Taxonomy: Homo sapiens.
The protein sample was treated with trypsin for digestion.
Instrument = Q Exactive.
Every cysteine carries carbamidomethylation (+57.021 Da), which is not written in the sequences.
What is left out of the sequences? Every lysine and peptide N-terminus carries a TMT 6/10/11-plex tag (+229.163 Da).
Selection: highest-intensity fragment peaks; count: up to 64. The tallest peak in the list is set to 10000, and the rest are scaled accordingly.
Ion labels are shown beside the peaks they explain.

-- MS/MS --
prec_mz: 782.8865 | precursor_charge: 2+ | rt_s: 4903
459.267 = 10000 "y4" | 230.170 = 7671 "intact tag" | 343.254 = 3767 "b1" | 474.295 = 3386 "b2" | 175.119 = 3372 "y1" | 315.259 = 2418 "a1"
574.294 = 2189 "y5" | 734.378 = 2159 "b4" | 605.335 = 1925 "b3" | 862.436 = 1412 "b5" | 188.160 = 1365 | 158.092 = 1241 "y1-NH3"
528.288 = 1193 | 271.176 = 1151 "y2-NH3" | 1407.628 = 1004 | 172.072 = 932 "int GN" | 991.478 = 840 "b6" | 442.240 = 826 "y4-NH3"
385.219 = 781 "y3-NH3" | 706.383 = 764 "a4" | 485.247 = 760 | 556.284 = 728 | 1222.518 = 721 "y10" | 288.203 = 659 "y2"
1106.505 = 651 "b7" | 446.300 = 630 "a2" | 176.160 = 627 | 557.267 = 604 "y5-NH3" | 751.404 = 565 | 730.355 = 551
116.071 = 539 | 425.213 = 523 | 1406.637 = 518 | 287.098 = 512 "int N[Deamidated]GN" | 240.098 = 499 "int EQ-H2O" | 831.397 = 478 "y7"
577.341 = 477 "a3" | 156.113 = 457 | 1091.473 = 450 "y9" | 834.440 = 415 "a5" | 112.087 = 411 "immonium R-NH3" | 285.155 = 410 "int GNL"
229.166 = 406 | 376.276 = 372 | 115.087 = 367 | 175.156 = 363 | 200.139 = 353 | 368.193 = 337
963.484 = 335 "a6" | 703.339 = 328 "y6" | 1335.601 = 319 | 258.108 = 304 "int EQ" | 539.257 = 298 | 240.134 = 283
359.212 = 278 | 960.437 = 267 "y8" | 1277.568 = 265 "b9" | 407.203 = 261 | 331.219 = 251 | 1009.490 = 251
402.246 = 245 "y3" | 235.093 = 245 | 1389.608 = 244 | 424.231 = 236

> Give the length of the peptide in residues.
11 residues.

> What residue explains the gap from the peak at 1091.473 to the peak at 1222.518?
The peaks are 131.045 apart, matching methionine (M) with residue mass 131.040.

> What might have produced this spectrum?
- LMMEQEN[Deamidated]GNLR - confident, 99%

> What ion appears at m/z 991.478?
That peak, m/z 991.478, is b6: the first 6 residues (LMMEQE), charge 1+.

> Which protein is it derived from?
Collagen alpha-1(XVII) chain (COL17A1, Q9UMD9), residues 556 to 566.

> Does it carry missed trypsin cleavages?
The peptide contains none.